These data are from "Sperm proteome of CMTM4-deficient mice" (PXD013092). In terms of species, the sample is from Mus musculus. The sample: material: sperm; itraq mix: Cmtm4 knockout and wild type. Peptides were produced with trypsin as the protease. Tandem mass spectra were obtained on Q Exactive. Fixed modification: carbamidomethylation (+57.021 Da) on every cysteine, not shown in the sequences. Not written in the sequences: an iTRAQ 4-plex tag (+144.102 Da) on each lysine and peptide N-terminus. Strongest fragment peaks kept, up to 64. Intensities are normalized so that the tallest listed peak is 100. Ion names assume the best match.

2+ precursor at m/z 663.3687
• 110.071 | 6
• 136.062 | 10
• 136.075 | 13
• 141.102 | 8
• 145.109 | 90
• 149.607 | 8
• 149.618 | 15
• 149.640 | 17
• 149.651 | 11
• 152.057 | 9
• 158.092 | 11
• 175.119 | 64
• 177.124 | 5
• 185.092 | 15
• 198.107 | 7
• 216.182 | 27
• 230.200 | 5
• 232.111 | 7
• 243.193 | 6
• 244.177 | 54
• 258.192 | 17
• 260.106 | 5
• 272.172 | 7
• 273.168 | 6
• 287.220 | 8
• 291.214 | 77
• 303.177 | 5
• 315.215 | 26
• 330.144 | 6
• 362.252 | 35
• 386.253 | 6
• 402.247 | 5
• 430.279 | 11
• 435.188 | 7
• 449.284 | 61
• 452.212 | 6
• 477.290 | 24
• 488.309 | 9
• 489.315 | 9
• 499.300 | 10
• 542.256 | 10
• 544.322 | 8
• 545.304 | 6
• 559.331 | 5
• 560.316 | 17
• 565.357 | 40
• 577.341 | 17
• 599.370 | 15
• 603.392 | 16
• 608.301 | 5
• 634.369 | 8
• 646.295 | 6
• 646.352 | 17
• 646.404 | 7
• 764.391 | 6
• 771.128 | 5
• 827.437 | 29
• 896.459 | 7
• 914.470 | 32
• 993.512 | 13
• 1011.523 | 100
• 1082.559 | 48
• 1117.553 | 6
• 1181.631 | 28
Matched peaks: y1 (291.214), y2 (362.252), y3 (449.284), y4 (577.341), y6 (827.437), y7 (914.470), y8 (1011.523), y9 (1082.559), b1 (244.177), b2 (315.215), b4 (499.300), y4-H2O (559.331), y4-NH3 (560.316), y7-H2O (896.459), y8-H2O (993.512), a1 (216.182), a2 (287.220), internal PS (185.092), internal PSYS (435.188), immonium Y (136.075), whole tag (145.109)
Candidate peptides:
1. VAPSYSQSAK, very strong, 99%
Calculated monoisotopic mass: 1324.7231 Da; Precursor error: -0.2 ppm; Bond coverage: 8 of 9; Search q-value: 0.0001; Species: Mus musculus; Precursor neutral mass: 1324.723 Da